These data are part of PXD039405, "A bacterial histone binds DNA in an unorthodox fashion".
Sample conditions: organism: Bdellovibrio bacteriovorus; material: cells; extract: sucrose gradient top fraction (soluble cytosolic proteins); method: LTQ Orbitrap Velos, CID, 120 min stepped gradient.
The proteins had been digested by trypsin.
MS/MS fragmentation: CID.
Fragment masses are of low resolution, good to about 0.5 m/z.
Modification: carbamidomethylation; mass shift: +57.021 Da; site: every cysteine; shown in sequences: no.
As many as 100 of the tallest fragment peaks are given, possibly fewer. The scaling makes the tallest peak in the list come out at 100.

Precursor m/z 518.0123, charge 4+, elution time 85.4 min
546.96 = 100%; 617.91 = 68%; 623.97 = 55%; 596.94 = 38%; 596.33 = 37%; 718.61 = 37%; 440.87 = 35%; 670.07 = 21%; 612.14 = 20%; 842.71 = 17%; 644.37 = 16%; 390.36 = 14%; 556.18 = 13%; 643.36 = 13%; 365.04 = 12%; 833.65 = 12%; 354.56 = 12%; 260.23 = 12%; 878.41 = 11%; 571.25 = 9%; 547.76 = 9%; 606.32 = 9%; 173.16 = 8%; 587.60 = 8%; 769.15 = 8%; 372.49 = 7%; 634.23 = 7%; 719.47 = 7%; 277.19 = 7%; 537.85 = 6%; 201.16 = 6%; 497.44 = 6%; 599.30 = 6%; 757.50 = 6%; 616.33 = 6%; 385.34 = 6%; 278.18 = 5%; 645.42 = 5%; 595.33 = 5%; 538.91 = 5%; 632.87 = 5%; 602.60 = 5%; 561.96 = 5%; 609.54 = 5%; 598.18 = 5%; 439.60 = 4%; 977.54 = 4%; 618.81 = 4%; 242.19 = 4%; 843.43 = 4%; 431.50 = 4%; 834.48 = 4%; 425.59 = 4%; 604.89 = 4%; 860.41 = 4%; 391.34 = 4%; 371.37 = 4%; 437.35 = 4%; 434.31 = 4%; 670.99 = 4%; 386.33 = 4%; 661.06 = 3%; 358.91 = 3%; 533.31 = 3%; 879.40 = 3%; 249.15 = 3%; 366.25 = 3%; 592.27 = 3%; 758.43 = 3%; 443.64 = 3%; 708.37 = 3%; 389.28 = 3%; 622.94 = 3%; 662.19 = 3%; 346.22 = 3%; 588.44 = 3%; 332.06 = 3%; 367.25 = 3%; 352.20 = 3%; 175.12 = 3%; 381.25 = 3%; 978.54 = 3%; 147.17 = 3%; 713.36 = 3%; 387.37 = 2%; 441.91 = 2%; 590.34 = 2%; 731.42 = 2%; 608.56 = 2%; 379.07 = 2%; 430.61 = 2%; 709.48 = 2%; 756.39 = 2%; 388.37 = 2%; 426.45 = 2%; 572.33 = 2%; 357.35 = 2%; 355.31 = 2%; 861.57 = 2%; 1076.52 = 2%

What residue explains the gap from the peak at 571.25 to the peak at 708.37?
Observed difference: 137.12. Matching residue: histidine (H). Residue mass: 137.06.

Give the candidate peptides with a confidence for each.
SLGQM[Oxidation]TPFVVLTAHGDHSR 99%

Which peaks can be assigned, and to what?
a2 = 173.16; y1 = 175.12; b2 = 201.16; y6^2 = 354.56; y10^3 = 365.04; y7^2 = 390.36; y8^2 = 440.87; b5 = 533.31; y10^2 = 546.96; y15-18^3 = 556.18; y5 = 571.25; y5 isotope = 572.33; y11^2 = 596.33; a6 = 606.32; y17^3 = 623.97; b6 = 634.23; y12^2 = 670.07; y6 = 708.37; y13^2 = 718.61; b7 = 731.42; y15-18^2 = 833.65; y15^2 = 842.71; b8 = 878.41; b8 isotope = 879.40; b9 = 977.54; b9 isotope = 978.54; b10 = 1076.52

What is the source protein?
Response regulator (B9G79_16825, A0A1Z3NCF6, Bdellovibrio bacteriovorus), residues 76 to 94; the same sequence is also encoded elsewhere (other genes: 2).

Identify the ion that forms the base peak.
m/z 546.96 represents y10^2, namely the last 10 residues (VLTAHGDHSR), charge 2+.

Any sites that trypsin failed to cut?
None were missed.

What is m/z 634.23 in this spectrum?
You are looking at b6 at m/z 634.23, which corresponds to the first 6 residues (SLGQMT), charge 1+.